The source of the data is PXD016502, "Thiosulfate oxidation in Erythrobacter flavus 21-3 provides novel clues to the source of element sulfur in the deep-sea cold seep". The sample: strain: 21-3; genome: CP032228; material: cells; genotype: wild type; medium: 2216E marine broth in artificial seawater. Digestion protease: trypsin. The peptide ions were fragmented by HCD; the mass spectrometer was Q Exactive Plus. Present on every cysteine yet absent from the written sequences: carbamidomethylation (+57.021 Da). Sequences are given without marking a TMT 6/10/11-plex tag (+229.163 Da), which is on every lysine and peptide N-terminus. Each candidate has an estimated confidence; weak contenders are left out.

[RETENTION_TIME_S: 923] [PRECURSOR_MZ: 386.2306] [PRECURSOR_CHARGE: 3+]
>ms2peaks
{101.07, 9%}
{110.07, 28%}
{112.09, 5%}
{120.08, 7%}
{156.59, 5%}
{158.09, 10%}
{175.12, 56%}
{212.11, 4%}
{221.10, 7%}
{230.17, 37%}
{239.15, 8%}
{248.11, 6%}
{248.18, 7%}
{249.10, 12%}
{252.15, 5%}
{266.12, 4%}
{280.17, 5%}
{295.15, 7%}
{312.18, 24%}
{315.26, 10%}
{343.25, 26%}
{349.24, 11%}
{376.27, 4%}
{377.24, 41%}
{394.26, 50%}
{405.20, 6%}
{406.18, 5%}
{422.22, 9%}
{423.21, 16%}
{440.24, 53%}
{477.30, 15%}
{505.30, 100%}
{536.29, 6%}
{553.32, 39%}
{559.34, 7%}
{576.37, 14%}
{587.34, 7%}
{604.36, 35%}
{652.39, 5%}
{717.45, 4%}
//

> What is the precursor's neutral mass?
With 1.00728 as the proton mass, (m/z − 1.00728) × 3 = 1155.670 Da.

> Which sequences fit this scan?
FQVLQHR
Estimated probability: 99%

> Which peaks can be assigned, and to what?
101.07 Imm-Q; 110.07 Imm-H; 112.09 Imm-R-NH3; 120.08 Imm-F; 156.59 y2++; 158.09 y1-NH3; 175.12 y1; 212.11 y3-NH3++; 230.17 whole tag; 266.12 internal QH; 295.15 y2-NH3; 312.18 y2; 349.24 a1; 377.24 b1; 422.22 y3-H2O; 423.21 y3-NH3; 440.24 y3; 477.30 a2; 505.30 b2; 536.29 y4-NH3; 553.32 y4; 576.37 a3; 587.34 b3-NH3; 604.36 b3; 652.39 y5; 717.45 b4

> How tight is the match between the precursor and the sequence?
Error in ppm: -1.4 (calculated m/z 386.2311).

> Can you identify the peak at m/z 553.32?
m/z 553.32 represents y4, namely the last 4 residues (LQHR), charge 1+.